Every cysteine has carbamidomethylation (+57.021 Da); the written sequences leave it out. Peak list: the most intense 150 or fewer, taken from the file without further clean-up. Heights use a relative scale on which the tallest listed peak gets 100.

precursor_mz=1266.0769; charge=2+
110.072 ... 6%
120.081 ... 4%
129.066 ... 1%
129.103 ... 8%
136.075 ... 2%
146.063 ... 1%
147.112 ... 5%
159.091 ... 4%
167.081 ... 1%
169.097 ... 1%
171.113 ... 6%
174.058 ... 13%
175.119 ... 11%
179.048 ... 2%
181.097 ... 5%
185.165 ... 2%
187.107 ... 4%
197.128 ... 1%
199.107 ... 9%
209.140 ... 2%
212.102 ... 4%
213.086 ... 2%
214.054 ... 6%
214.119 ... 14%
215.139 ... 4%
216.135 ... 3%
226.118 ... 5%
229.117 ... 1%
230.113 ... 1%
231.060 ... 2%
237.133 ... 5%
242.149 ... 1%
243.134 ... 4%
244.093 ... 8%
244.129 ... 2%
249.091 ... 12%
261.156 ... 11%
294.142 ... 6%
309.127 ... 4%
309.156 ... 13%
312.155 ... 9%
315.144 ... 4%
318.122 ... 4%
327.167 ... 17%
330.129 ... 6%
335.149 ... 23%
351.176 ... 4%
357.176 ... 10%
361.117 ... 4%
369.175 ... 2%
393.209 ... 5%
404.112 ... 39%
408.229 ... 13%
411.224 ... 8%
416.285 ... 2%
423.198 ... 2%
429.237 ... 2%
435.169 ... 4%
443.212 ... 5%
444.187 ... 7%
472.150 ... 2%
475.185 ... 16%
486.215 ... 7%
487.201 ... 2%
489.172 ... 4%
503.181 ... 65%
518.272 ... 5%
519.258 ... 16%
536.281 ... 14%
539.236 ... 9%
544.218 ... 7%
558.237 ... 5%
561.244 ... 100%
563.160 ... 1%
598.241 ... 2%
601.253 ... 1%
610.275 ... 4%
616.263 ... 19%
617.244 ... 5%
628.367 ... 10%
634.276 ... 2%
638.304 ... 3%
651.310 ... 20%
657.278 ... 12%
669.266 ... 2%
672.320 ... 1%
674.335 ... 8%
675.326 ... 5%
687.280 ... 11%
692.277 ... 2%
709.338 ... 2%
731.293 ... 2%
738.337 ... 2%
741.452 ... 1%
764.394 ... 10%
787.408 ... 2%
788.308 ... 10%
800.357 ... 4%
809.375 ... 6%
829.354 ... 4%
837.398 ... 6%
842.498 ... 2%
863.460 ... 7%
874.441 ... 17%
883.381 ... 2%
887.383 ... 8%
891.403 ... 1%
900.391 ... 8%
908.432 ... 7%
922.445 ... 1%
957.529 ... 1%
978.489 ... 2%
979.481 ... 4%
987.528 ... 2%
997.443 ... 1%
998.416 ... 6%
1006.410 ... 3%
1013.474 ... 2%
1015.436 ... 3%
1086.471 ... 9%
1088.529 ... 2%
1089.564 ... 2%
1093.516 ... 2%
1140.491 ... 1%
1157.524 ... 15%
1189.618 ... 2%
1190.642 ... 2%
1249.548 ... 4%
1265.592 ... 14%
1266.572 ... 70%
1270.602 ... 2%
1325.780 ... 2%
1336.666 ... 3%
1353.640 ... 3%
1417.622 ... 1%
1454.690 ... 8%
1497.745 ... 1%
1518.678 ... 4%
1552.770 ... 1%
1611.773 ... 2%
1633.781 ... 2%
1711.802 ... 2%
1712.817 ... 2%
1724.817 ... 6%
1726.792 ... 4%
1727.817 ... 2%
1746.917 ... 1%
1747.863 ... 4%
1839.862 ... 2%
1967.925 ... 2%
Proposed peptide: VNPTQCEALTM(ox)IAAQVMGNHVAC
Reliability: 90%
PTMs: oxidation on M11; Formula: C103H171N31O35S4; Monoisotopic mass: 2530.1437 Da; Cleavages seen: 14 of 22; Order not shown by the fragments: V1-N2, P3-E7, G18-N19, H20-A22
Assigned peaks: 179.05 -> y1, 486.22 -> y4, 657.28 -> y6, 788.31 -> y7, 887.38 -> y8, 1015.44 -> y9, 1086.47 -> y10, 1157.52 -> y11, 1270.60 -> y12, 1417.62 -> y13, 1518.68 -> y14, 214.12 -> b2, 829.35 -> b7, 900.39 -> b8, 1013.47 -> b9, 998.42 -> y9-NH3, 1140.49 -> y11-NH3, 1353.64 -> y13-CH4SO, 1454.69 -> y14-CH4SO, 294.14 -> b3-NH3, 1726.79 -> b16-NH3, 110.07 -> immonium H

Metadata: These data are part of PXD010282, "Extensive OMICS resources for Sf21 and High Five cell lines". Species in the dataset: Spodoptera frugiperda and Trichoplusia ni. The sample: strain: Sf21; material: cells; extract: tryptic peptides, high pH reversed-phase prefractionated; method: MaxQuant Andromeda peak list, HCD FTMS. Digestion of the proteins employed trypsin. These are deconvoluted peaks, so an ion of higher charge, the precursor included, can appear at its 1+ m/z.